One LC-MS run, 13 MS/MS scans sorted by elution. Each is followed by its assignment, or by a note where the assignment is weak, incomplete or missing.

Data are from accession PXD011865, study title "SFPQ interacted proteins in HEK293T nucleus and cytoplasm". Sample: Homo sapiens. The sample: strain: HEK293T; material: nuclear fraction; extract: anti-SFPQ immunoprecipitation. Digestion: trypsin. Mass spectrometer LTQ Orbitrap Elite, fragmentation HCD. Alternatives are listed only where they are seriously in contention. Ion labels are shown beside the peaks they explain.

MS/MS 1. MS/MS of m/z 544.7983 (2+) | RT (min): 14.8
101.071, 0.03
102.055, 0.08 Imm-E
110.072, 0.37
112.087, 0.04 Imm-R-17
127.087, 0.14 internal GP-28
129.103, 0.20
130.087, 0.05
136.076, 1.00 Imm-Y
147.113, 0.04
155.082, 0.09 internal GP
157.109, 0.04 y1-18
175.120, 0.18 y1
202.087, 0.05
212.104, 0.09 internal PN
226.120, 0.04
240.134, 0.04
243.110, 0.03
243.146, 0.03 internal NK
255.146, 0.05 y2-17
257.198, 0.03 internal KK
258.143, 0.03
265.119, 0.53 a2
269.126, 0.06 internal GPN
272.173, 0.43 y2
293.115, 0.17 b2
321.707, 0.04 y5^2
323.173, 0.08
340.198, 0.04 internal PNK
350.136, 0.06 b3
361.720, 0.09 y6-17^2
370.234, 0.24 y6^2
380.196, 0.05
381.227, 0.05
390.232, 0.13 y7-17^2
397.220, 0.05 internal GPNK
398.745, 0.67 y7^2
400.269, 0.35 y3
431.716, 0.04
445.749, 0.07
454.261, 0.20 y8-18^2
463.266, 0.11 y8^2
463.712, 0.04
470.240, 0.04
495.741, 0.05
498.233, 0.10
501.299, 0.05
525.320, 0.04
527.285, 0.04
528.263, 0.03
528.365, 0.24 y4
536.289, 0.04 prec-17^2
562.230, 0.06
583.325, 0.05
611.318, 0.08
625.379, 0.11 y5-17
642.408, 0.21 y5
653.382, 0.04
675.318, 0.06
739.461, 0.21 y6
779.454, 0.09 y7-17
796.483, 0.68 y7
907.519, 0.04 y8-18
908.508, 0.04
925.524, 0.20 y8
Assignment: YEGPNKKPR (very high, 99%)
Monoisotopic mass: 1087.5774 Da
Organism: Homo sapiens
Peptide ends: one end was not made by the enzyme
Residues the ladder does not order: none

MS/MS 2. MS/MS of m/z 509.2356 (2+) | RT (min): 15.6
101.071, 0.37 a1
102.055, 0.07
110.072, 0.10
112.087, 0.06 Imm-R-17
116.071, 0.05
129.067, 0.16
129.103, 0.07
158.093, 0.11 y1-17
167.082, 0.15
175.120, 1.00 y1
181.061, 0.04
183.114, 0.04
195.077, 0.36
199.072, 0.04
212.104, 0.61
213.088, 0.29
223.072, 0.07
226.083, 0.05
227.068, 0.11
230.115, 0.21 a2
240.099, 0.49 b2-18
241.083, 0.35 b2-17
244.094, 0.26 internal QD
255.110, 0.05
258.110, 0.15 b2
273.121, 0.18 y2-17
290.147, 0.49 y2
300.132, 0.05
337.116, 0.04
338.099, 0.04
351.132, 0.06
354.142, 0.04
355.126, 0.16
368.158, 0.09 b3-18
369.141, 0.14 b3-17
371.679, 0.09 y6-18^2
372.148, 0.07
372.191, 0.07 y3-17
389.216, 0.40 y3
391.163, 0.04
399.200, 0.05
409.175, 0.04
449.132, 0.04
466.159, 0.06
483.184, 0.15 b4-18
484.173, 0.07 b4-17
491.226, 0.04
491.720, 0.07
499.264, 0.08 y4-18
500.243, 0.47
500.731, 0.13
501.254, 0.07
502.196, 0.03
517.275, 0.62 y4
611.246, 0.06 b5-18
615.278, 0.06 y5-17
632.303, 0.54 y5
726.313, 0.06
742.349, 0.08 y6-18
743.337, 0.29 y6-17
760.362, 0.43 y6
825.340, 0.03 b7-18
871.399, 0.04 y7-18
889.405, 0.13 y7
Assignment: QQ(+0.98)QDQVDR (high, 95%)
Monoisotopic mass: 1016.4523 Da
Organism: Homo sapiens
Residues the ladder does not order: none

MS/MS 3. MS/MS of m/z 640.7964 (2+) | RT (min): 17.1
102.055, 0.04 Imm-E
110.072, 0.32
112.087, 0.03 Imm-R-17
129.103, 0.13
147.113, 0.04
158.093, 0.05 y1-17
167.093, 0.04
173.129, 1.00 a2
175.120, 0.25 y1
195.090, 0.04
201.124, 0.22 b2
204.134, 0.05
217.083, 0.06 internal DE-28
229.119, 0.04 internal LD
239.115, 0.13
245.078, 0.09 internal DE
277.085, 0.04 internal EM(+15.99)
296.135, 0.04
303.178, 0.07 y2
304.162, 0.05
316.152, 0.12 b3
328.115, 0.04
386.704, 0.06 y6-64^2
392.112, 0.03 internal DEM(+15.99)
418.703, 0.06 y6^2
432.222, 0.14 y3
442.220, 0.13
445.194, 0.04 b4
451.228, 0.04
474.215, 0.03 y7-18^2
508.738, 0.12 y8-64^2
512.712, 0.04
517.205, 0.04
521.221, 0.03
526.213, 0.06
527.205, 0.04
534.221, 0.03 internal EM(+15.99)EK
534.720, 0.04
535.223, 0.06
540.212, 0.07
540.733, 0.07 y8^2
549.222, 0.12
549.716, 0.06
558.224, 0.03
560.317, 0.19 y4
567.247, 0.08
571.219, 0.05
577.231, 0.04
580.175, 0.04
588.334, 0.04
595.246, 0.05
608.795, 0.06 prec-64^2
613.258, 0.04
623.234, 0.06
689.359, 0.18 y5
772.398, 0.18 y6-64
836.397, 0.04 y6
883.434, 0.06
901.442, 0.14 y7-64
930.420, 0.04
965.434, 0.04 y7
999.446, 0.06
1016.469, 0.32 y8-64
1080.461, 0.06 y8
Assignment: SLDEM(+15.99)EKQ(+0.98)QR (low, 50%) or SLDEM(+15.99)EKQQ(+0.98)R (low, 45%)
Organism: Homo sapiens

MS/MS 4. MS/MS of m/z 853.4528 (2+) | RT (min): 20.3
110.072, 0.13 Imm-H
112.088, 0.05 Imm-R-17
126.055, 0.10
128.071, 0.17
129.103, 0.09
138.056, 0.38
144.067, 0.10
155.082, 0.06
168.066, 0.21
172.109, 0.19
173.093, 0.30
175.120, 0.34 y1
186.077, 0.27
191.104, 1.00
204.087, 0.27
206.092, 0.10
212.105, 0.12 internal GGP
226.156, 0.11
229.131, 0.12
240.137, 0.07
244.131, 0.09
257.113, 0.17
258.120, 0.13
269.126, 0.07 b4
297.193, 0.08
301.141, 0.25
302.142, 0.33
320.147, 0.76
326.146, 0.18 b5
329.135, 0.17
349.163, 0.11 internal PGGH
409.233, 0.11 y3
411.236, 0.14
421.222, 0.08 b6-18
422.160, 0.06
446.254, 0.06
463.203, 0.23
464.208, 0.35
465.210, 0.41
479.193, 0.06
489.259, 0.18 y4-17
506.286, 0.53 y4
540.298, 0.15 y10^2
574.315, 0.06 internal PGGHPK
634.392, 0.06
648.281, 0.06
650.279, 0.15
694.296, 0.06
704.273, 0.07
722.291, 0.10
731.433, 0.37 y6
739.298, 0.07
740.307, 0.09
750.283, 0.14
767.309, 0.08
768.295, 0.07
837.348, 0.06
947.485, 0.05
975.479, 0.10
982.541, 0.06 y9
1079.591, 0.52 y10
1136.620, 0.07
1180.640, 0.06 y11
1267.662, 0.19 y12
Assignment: GGGPGLSTPGGHPKPPHR (very high, 99%)
Monoisotopic mass: 1704.8808 Da
Organism: Homo sapiens
Peptide ends: one end was not made by the enzyme
Residues the ladder does not order: G1-P4, G10-H12, P13-K14, P16-H17

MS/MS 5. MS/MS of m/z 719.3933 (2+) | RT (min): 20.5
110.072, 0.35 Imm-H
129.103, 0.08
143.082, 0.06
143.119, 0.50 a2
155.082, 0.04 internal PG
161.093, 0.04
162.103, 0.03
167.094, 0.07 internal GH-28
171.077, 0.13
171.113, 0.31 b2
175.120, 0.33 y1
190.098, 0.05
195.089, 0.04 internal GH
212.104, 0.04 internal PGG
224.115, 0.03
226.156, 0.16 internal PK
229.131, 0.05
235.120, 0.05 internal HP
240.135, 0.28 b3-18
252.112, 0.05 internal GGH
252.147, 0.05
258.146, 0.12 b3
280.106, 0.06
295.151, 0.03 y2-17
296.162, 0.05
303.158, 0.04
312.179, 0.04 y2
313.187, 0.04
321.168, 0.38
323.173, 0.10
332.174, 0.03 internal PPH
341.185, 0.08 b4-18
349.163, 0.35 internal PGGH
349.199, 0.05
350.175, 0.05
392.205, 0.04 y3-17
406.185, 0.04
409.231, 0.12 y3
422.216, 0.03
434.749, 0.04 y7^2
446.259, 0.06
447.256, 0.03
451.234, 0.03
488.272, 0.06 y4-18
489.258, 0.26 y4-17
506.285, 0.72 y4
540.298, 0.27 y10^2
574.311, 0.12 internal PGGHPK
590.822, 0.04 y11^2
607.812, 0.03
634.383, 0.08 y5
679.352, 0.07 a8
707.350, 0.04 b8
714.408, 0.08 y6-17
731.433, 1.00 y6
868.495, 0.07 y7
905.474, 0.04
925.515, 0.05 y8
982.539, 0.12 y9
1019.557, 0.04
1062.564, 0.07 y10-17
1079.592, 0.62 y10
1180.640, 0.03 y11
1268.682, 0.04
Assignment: GLSTPGGHPKPPHR (very high, 99%)
Monoisotopic mass: 1436.7637 Da
Organism: Homo sapiens
Peptide ends: one end was not made by the enzyme
Residues the ladder does not order: G1-L2

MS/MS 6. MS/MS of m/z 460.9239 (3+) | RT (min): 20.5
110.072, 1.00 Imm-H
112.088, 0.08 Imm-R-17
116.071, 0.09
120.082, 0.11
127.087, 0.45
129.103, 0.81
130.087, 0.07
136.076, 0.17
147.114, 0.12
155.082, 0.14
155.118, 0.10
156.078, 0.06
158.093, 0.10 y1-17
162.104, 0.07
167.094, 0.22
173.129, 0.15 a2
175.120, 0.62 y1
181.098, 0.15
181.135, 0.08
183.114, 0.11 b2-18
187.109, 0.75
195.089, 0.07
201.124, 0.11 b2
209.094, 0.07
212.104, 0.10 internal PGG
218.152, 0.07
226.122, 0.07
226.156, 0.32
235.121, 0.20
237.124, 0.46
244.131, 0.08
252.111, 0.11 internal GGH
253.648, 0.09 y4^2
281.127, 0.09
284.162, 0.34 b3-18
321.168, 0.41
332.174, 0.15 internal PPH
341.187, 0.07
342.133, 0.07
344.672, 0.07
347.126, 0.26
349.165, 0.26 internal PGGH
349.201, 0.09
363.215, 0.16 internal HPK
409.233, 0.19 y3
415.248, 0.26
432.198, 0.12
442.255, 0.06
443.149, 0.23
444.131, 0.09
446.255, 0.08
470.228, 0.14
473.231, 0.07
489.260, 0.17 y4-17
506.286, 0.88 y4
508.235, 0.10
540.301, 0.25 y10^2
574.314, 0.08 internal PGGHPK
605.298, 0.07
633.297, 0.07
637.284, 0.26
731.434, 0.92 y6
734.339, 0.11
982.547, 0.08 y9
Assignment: LSTPGGHPKPPHR (very high, 99%)
Monoisotopic mass: 1379.7422 Da
Organism: Homo sapiens
Peptide ends: one end was not made by the enzyme
Residues the ladder does not order: L1-S2, G5-H7, P8-K9, P11-H12

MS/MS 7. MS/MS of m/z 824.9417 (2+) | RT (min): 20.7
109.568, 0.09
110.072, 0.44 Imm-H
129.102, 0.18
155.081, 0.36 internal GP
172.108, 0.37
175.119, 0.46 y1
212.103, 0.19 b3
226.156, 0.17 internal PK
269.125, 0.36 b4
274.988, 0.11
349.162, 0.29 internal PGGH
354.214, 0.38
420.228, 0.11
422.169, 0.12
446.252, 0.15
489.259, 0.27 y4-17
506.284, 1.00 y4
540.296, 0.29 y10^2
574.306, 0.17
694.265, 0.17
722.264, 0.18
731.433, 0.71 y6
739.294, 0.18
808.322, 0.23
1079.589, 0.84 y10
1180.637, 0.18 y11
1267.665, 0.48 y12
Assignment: GGPGLSTPGGHPKPPHR (very high, 99%)
Monoisotopic mass: 1647.8594 Da
Organism: Homo sapiens
Peptide ends: one end was not made by the enzyme
Residues the ladder does not order: G1-P3, P8-H11, P12-K13, P14-H16

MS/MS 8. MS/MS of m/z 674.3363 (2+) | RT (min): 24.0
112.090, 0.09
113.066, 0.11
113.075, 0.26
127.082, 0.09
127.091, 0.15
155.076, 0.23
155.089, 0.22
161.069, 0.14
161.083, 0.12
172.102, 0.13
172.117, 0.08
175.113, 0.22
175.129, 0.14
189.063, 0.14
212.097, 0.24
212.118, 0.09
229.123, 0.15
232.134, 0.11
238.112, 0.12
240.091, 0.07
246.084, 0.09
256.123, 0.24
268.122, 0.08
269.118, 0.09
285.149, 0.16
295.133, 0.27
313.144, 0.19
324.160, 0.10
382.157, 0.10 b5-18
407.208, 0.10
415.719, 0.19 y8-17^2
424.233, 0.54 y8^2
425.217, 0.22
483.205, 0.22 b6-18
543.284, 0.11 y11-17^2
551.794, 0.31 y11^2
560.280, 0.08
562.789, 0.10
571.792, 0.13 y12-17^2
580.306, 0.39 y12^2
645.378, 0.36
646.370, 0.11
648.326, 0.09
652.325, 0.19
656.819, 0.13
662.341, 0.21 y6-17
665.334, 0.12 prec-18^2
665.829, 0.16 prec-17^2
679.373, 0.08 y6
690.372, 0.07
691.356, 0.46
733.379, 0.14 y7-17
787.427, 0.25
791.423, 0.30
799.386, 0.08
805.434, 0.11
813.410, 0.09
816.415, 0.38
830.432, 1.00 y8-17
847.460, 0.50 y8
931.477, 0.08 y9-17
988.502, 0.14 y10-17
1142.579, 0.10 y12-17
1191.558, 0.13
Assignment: GMGPGTPAGYGR(+14.02)GR (very low, 35%)

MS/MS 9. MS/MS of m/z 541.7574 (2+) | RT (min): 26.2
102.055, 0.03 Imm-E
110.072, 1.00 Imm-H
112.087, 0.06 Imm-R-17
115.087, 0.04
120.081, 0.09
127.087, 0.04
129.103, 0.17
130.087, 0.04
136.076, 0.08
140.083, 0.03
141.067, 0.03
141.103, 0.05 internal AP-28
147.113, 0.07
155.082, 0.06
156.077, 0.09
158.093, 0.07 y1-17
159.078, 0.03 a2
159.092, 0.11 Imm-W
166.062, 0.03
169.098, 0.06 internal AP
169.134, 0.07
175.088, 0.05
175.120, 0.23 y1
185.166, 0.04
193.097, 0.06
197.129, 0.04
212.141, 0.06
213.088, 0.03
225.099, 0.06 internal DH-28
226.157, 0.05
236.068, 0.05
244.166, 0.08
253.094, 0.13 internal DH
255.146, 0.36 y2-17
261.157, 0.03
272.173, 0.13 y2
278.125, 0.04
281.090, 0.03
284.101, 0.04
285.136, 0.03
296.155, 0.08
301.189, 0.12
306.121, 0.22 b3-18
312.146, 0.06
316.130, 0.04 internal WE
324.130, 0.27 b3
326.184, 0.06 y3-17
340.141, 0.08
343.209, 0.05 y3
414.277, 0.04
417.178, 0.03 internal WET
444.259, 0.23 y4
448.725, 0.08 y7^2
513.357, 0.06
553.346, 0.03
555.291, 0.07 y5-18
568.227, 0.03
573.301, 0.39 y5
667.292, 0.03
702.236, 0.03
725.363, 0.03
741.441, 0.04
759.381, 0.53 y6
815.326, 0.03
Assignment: ADHWETAPR (very high, 99%)
Monoisotopic mass: 1081.4941 Da
Organism: Homo sapiens
Peptide ends: one end was not made by the enzyme
Residues the ladder does not order: A1-D2

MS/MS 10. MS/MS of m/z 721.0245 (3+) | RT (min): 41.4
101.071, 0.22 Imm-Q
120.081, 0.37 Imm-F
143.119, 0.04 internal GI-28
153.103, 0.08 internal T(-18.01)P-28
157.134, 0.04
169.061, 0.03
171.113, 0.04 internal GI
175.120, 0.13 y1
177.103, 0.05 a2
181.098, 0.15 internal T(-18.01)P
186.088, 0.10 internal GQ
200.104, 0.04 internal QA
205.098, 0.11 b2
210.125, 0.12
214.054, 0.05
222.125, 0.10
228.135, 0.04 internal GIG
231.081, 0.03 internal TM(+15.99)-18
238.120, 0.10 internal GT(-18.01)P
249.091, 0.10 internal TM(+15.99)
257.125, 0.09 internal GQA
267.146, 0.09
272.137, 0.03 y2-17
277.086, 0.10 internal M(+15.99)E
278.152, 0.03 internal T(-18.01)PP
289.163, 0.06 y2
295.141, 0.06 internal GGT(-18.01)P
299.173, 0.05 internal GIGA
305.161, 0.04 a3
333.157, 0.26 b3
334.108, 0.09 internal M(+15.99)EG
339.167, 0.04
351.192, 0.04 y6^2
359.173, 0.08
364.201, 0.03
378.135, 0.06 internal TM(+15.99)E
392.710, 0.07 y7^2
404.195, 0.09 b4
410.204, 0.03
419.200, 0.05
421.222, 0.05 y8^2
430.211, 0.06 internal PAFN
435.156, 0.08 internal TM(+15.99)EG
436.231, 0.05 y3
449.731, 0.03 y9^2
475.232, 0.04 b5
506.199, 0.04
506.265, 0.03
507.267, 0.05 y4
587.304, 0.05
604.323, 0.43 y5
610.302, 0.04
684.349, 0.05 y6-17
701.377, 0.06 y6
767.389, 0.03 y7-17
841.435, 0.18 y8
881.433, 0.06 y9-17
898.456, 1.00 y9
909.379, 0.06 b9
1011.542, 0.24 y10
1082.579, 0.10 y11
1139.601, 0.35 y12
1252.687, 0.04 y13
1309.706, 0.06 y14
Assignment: FGQAATM(+15.99)EGIGAIGGT(-18.01)PPAFNR (high, 90%)
Monoisotopic mass: 2160.0422 Da
Organism: Homo sapiens
Residues the ladder does not order: F1-G2, T6-E8

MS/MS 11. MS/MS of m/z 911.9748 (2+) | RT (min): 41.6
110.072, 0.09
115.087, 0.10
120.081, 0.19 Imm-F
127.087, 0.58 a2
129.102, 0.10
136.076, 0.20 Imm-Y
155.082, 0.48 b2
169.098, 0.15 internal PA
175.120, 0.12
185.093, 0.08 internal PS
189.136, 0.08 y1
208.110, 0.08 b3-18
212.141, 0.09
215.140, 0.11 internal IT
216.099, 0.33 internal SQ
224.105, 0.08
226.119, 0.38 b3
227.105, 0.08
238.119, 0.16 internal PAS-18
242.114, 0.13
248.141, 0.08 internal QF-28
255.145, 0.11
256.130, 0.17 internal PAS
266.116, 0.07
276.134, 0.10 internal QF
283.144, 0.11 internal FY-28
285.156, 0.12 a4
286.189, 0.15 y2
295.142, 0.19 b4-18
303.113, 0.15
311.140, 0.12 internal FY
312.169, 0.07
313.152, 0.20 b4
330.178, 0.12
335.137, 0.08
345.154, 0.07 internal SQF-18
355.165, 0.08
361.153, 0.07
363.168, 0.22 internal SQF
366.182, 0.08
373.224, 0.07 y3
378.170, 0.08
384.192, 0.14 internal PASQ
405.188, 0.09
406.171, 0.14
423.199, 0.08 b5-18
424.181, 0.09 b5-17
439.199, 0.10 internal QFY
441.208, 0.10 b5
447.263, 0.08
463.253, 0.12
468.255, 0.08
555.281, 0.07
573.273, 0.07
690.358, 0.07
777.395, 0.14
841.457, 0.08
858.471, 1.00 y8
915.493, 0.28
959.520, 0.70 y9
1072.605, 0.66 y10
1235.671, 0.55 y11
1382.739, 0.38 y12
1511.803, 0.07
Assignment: GPASQFYITPSTSLSPR(+14.02) (high, 85%)
Monoisotopic mass: 1821.9261 Da
Organism: Homo sapiens
Residues the ladder does not order: G1-P2, P10-L14

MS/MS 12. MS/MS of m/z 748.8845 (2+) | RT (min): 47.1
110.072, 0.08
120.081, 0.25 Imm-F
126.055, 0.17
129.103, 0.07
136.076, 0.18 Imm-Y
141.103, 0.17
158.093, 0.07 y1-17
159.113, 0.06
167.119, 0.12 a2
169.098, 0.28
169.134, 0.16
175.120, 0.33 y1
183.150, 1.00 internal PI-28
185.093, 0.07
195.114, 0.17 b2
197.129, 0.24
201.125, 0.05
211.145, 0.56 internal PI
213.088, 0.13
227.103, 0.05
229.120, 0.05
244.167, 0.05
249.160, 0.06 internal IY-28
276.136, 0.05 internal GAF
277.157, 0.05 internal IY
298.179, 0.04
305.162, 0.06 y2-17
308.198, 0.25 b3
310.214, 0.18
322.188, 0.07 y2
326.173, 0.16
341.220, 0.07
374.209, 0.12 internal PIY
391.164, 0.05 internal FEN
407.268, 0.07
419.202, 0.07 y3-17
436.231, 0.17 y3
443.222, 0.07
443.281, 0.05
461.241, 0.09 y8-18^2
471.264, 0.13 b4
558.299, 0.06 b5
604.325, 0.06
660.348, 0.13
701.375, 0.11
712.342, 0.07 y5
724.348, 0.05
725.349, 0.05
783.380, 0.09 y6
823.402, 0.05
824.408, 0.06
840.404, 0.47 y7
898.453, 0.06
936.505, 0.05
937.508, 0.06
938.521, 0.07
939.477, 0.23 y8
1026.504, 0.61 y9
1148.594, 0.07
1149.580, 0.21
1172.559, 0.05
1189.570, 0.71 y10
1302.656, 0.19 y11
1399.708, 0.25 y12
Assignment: PPIYSVGAFENFR (very high, 99%)
Monoisotopic mass: 1495.7460 Da
Organism: Homo sapiens
Peptide ends: one end was not made by the enzyme
Residues the ladder does not order: F9-E10

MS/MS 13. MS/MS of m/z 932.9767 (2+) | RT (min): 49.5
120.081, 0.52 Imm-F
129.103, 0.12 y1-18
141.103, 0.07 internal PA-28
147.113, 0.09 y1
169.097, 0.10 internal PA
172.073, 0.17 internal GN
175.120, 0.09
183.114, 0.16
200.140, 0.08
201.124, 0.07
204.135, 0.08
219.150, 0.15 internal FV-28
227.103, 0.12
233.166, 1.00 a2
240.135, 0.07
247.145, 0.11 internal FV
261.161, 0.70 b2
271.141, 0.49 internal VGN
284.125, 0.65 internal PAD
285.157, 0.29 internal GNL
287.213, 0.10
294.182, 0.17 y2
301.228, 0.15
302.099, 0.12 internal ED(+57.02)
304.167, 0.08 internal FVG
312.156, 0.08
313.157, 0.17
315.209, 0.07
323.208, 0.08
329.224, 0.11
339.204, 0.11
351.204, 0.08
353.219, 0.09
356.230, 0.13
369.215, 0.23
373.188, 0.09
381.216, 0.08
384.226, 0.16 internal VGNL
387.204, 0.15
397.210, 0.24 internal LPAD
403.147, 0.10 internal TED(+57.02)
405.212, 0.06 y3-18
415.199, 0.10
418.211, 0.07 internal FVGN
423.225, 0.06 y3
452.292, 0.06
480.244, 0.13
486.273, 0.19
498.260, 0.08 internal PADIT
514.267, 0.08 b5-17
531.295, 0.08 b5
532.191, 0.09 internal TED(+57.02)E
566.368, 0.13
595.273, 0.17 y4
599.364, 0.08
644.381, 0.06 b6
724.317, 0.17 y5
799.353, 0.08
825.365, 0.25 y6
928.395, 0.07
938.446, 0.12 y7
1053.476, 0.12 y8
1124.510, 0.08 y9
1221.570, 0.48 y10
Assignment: LFVGNLPADITED(+57.02)EFK (moderate, 65%) or LFVGNLPADITEDE(+57.02)FK (very low, 10%)